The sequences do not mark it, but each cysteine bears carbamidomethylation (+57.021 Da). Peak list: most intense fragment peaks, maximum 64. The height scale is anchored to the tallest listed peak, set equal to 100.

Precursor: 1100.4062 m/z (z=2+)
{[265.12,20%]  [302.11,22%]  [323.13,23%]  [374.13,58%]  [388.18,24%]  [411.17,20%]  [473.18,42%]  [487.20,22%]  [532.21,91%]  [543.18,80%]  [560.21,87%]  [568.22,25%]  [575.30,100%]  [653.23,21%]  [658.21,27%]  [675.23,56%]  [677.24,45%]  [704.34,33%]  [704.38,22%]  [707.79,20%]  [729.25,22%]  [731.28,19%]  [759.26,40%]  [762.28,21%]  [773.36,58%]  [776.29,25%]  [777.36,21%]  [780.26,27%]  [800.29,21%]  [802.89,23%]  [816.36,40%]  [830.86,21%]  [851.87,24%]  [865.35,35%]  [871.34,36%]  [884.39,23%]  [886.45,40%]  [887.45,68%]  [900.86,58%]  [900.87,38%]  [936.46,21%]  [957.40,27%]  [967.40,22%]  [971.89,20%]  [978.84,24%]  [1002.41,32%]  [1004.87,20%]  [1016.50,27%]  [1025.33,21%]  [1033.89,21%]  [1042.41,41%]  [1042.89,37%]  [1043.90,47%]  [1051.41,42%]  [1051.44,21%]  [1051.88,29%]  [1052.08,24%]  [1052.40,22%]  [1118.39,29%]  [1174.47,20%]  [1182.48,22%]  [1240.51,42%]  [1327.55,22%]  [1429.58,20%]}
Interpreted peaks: y5 575.30 | y6 704.34 | y7 871.34 | y18++ 1042.89 | b4 374.13 | b5 560.21 | b6 675.23 | b7 776.29 | y7-H3PO4 773.36 | y8-H3PO4 886.45 | y8-NH3 967.40 | y10-H2O 1182.48 | y18-H2O++ 1033.89 | b5-NH3 543.18 | b6-NH3 658.21 | b7-NH3 759.26 | b11-H3PO4 1118.39 | a5 532.21 | precursor-H3PO4++ 1051.41 | int GNWD 473.18
Call: DSGNWDTS(+79.97)GSELS(+79.97)EGELEK [low] / DSGNWDTSGS(+79.97)ELS(+79.97)EGELEK [low]
The site of the modification is ambiguous.
Protein: Pre-mRNA-processing factor 40 homolog A (PRPF40A, O75400); Measured neutral mass: 2198.798 Da

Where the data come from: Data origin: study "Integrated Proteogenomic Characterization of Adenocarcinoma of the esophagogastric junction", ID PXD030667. The sample comes from Homo sapiens. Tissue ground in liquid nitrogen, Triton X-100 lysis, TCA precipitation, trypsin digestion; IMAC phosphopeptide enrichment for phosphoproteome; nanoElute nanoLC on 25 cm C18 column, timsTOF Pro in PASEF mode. The protease here was trypsin.